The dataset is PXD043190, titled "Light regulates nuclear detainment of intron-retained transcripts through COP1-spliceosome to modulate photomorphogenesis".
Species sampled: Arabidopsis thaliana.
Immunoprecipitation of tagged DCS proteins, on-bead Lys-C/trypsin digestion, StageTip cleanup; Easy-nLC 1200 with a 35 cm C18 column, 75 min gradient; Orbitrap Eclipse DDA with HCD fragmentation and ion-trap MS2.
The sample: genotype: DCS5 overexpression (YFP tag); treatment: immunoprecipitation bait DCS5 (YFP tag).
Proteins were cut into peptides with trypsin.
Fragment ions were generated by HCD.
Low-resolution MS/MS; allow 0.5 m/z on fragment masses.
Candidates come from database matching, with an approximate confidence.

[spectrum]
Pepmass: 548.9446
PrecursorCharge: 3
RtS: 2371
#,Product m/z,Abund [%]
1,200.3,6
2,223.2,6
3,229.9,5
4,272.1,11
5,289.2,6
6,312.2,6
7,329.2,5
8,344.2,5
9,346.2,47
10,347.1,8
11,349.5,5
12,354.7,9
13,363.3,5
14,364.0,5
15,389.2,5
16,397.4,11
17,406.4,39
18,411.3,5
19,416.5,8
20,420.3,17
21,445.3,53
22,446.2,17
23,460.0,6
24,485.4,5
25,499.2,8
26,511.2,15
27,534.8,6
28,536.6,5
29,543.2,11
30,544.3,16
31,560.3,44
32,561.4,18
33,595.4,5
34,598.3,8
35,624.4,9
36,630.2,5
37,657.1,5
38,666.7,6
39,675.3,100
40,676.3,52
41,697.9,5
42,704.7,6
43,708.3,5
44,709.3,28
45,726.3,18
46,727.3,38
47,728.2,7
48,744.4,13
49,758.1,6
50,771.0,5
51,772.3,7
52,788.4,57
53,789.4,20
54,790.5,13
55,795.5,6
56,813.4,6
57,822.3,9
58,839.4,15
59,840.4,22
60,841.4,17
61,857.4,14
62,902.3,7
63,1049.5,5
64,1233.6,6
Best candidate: QVGKDSEILDDVGNR
Confidence: firm
Calculated mass: 1643.8115 Da
Neutral mass: 1643.812 Da
Order taken from the database: Q1-V2, G3-E7, N14-R15
Fragment ions: y2 = 289.2, y3 = 346.2, y4 = 445.3, y4++ = 223.2, y5 = 560.3, y6 = 675.3, y7 = 788.4, y13++ = 709.3, b7 = 744.4, b8 = 857.4, y2-NH3 = 272.1, b5-NH3 = 511.2, b6-NH3 = 598.3, b8-H2O = 839.4, b8-NH3 = 840.4, b8-H2O++ = 420.3, y4 iso1 = 446.2, y5 iso1 = 561.4, y6 iso1 = 676.3, y7 iso1 = 789.4